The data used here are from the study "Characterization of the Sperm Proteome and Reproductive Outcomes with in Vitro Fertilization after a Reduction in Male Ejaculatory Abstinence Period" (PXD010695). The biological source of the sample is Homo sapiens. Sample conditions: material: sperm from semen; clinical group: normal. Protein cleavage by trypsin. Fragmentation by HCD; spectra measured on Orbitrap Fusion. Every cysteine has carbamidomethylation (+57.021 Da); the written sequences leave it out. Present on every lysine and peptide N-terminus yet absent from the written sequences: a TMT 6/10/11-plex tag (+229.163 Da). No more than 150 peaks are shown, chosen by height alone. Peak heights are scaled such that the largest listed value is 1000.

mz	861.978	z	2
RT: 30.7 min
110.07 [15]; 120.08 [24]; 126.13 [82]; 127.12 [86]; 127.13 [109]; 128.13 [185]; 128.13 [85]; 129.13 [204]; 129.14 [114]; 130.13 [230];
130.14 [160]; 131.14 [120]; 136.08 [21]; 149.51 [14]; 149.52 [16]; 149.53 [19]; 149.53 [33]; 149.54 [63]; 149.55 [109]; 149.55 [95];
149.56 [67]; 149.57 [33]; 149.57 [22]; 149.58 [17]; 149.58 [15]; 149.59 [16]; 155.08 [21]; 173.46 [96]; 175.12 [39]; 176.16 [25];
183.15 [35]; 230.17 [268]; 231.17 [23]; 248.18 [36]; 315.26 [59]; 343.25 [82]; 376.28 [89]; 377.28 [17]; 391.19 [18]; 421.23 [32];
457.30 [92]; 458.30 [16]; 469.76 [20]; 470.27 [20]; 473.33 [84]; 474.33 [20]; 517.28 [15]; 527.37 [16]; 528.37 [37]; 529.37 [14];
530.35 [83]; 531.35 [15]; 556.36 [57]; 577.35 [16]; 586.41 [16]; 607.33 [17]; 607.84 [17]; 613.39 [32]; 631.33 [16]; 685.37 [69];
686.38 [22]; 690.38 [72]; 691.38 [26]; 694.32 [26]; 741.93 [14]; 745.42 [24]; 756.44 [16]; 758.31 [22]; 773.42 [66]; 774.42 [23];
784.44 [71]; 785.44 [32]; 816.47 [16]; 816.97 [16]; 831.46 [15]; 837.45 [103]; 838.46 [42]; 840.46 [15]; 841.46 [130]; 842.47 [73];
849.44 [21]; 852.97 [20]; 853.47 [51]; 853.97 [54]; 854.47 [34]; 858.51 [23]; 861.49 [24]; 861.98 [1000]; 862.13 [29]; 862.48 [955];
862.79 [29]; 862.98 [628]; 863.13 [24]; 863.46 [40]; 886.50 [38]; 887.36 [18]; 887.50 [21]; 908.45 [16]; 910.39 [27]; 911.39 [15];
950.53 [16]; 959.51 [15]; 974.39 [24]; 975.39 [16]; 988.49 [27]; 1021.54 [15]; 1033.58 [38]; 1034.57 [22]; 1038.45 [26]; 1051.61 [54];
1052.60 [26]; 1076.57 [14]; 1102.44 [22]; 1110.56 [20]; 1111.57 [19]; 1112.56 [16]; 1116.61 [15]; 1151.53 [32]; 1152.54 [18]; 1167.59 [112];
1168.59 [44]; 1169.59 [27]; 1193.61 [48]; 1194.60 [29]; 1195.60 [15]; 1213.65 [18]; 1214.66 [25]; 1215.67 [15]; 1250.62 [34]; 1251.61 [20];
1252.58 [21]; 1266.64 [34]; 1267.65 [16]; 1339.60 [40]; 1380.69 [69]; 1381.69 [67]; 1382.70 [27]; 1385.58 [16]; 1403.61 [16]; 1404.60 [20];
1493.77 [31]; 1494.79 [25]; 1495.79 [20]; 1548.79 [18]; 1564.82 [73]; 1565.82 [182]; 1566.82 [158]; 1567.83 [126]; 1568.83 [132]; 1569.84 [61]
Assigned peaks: Imm-F at 120.08 | reporter at 126.13 | reporter at 127.12 | reporter at 127.13 | reporter at 128.13 | reporter at 128.13 | reporter at 129.13 | reporter at 129.14 | reporter at 130.13 | reporter at 130.14 | reporter at 131.14 | cleaved tag at 230.17 | cleaved tag M+1 at 231.17 | a1 at 315.26 | b1 at 343.25 | y1 at 376.28 | y1 M+1 at 377.28 | b2 at 457.30 | b2 M+1 at 458.30 | y2 at 473.33 | y2 M+1 at 474.33 | a3 at 528.37 | a3 M+1 at 529.37 | y3 at 530.35 | y3 M+1 at 531.35 | b3 at 556.36 | b4 at 613.39 | y4 at 690.38 | y4 M+1 at 691.38 | a5 at 745.42 | b5 at 773.42 | b5 M+1 at 774.42 | y5 at 837.45 | y5 M+1 at 838.46 | parent-H2O^2+ at 852.97 | parent-NH3^2+ at 853.47 | parent-NH3^2+ M+1 at 853.97 | parent-NH3^2+ M+2 at 854.47 | a6 at 858.51 | parent^2+ at 861.98 | parent^2+ M+1 at 862.48 | parent^2+ M+2 at 862.98 | b6 at 886.50 | b6 M+1 at 887.50 | y6 at 950.53 | b7 at 1033.58 | y7 at 1110.56 | y7 M+1 at 1111.57 | y7 M+2 at 1112.56 | y8 at 1167.59 | y8 M+1 at 1168.59 | y8 M+2 at 1169.59 | b8 at 1193.61 | b8 M+1 at 1194.60 | b8 M+2 at 1195.60 | b9 at 1250.62 | b9 M+1 at 1251.61 | y9 at 1266.64 | y9 M+1 at 1267.65 | y10 at 1380.69 | y10 M+1 at 1381.69 | y10 M+2 at 1382.70
Best match: INVGCIFCGPK [near certain]
Modified residues: only the fixed ones
Theoretical neutral mass: 1721.9363 Da
Matched intensity: 67%
Cleavages seen: 10 of 10
Protein: HBS1-like protein (HBS1L, Q9Y450)
Position in protein: 562-572
Stretches of unproven order: none